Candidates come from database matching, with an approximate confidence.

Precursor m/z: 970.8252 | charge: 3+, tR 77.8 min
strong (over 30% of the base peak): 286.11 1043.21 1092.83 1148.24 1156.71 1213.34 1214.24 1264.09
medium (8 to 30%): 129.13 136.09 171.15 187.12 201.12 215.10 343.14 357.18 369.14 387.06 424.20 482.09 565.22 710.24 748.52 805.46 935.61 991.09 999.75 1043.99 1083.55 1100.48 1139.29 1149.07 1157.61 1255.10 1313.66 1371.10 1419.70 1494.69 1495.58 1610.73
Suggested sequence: VADVTLQVSQFIDSGHLQEYDRVYK [near certain, 99%]
PTMs: none
Calculated mass: 2909.4559 Da
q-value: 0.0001
Precursor neutral mass: 2909.454 Da
Stretches of unproven order: V1-A2, F11-I12, S14-L17, Q18-D21, R22-K25
Assigned peaks:
129.13 → y1-H2O
136.09 → Imm-Y
171.15 → b2
286.11 → b3
357.18 → a4
565.22 → y4
710.24 → b7-NH3
805.46 → y13²⁺
935.61 → y15²⁺
999.75 → y16²⁺
1043.21 → y17²⁺
1083.55 → y8-NH3 or y18-H2O²⁺
1092.83 → y18²⁺
1100.48 → y8
1156.71 → y19²⁺
1213.34 → y20²⁺
1255.10 → y21-NH3²⁺ or y21-H2O²⁺
1264.09 → y21²⁺
1313.66 → y22²⁺
1371.10 → y23²⁺
1494.69 → y12
1495.58 → y12 isotope

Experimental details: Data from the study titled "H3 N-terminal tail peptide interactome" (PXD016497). Derived from Xenopus laevis. The sample: material: egg extract; extract: biotinylated H3.3 N-terminal tail peptide pull-down, streptavidin beads. Proteins were digested with trypsin. Mass spectrometer Orbitrap Fusion, fragmentation HCD. Fragment m/z values are accurate only to about 0.5.